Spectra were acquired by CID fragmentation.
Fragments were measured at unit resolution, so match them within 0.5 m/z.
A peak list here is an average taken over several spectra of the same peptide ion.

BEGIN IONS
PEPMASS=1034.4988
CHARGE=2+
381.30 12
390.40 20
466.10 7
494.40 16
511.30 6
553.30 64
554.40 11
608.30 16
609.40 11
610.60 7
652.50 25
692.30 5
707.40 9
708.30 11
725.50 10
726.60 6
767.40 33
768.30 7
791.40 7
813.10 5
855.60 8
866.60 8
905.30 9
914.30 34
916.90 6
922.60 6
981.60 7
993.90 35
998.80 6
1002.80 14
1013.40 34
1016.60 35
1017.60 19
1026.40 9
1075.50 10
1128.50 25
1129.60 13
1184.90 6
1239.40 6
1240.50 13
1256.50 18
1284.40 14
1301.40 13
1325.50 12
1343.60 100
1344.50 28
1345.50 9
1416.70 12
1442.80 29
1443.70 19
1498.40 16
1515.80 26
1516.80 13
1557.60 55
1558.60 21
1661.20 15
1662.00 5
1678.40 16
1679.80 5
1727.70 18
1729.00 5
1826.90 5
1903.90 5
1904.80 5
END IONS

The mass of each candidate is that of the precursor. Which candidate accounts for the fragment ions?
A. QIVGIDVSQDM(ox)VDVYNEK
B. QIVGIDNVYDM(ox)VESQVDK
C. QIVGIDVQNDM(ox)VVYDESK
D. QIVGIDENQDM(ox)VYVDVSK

Option: A; peptide: QIVGIDVSQDM(ox)VDVYNEK. Count the b and y ions that match: 20 for A, 7 for B, 9 for C and 6 for D.

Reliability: 99%
Peaks accounted for:
y3 +NEK: 390.40
y4 +Y: 553.30
y5 +V: 652.50
y6 +D: 767.40
y7 +V: 866.60
y8 +M(ox): 1013.40
y9 +D: 1128.50
y10 +Q: 1256.50
y11 +S: 1343.60
y12 +V: 1442.80
y13 +D: 1557.60
y15 +GI: 1727.70
y16 +V: 1826.90
y16++: 914.30
b5: 511.30
b7 +DV: 725.50
b13: 1416.70
b14 +V: 1515.80
y10-NH3: 1239.40
y11-H2O: 1325.50
y15-H2O++: 855.60
b4-NH3: 381.30
b5-NH3: 494.40
b6-H2O: 608.30
b7-H2O: 707.40
b7-NH3: 708.30
b9-H2O: 922.60
b17-H2O: 1903.90
p-NH3++: 1026.40
y4 isotope: 554.40
y6 isotope: 768.30
y9 isotope: 1129.60
y11 isotope: 1344.50
y12 isotope: 1443.70
b14 isotope: 1516.80
y13 isotope: 1558.60